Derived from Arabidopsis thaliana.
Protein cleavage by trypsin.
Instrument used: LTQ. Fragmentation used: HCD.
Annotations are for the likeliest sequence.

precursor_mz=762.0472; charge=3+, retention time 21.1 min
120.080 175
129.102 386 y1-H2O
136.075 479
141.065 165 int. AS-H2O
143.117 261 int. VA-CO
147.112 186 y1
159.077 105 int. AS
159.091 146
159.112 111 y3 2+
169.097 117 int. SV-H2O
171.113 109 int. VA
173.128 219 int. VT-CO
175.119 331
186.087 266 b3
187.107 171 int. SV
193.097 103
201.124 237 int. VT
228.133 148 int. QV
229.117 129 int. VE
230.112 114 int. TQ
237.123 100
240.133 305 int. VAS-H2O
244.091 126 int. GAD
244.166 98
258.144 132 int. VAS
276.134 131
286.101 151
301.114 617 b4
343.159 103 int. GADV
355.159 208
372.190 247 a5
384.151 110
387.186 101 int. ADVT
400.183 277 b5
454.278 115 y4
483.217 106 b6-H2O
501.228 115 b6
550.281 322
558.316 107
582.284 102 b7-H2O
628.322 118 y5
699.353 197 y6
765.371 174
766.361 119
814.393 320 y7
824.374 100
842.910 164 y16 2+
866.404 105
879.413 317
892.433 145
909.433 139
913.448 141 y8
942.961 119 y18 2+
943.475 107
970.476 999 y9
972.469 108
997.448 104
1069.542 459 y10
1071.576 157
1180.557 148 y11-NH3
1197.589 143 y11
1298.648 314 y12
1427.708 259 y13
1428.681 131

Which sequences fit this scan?
GGADVTVASVETQVGVDAC[+71.0371]HGIK, 90%

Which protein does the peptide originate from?
Protein DJ-1 homolog A (DJ1A, Q9FPF0), residues 31 to 53.

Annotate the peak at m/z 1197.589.
The peak at m/z 1197.589 comes from y11, that is, the last 11 residues (QVGVDACHGIK), charge 1+.

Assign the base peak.
The ion y9 accounts for m/z 970.476: the last 9 residues (GVDACHGIK), charge 1+.

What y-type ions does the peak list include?
y1, y3, y4, y5, y6, y7, y8, y9, y10, y11, y12, y13, y16 and y18.